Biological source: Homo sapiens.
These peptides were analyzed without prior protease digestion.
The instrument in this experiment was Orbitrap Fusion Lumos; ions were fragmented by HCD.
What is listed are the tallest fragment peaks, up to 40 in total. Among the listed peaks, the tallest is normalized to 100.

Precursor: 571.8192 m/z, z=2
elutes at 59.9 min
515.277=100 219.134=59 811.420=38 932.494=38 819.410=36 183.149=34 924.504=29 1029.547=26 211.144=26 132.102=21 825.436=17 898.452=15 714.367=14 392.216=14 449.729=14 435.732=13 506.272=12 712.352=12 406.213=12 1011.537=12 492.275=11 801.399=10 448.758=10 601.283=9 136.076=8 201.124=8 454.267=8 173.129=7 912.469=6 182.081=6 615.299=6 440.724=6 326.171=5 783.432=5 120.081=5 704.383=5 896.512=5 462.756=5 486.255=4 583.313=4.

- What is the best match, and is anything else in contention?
  LPIDKEEVSL - very strong

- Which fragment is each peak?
  y1 = 132.102, a2 = 183.149, y2-H2O = 201.124, b2 = 211.144, y2 = 219.134, internal-PID = 326.171, internal-PIDK = 454.267, b8 2+ = 462.756, internal-IDKE = 486.255, b9 2+ = 506.272, y9 2+ = 515.277, internal-PIDKE = 583.313, y6 = 704.383, internal-PIDKEE = 712.352, y7-H2O = 801.399, y7 = 819.410, b7 = 825.436, a8 = 896.512, b8 = 924.504, y8 = 932.494, b9 = 1011.537, y9 = 1029.547